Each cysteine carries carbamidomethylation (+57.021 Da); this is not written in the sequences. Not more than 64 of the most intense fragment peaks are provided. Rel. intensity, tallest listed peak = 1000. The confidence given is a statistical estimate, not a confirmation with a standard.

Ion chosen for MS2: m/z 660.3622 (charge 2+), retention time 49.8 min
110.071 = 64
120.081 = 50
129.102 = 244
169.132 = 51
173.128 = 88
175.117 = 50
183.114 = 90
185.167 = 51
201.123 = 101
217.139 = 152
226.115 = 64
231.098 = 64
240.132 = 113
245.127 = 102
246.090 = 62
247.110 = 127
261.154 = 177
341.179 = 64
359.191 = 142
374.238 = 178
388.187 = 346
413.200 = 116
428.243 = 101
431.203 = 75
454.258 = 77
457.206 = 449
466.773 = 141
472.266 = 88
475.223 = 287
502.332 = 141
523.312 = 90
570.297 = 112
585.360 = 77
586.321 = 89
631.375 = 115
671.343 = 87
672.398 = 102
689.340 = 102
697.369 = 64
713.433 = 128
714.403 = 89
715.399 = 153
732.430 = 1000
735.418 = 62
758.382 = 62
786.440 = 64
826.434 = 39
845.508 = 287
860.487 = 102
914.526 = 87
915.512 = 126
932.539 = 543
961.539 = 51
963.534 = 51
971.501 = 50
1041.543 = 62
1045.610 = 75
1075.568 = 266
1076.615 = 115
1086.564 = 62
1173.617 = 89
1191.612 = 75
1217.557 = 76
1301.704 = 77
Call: [Gln->pyro-Glu]-QYLSITEKLNK, 0.99
Calculated monoisotopic mass: 1318.7133 Da; Precursor error: -2.6 ppm; Source protein: Uncharacterized protein LOC109067517 isoform X1 (LOC109067517, A0A9Q9Y7S7); Observed mass: 1318.710 Da; Residues whose order the peaks leave open: Q1-Y2
Assigned peaks: 129.10 y1-H2O, 173.13 LS-CO internal, 183.11 LS-H2O internal, 201.12 LS internal, 231.10 TE internal, 247.11 a2, 261.15 y2, 341.18 TEK-H2O internal, 359.19 TEK internal, 374.24 y3, 388.19 b3, 457.21 b4-H2O, 466.77 y8^2, 475.22 b4, 502.33 y4, 523.31 y9^2, 570.30 b5-H2O, 631.38 y5, 671.34 b6-H2O, 689.34 b6, 714.40 y6-H2O, 715.40 y6-NH3, 732.43 y6, 845.51 y7, 914.53 y8-H2O, 915.51 y8-NH3, 932.54 y8, 1041.54 b9-H2O, 1045.61 y9, 1173.62 b10

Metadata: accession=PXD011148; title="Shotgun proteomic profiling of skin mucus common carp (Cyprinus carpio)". The material is from Cyprinus carpio. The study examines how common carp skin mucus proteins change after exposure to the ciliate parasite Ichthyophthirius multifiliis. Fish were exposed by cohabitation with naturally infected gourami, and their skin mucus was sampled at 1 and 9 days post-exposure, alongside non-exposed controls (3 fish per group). Recorded for this sample: material: skin mucus; treatment: Ichthyophthirius multifiliis exposure by cohabitation; time: 9 days post-exposure; group: exposed 9 days. Peptides were generated by digestion with trypsin. Spectra were acquired on TripleTOF 5600.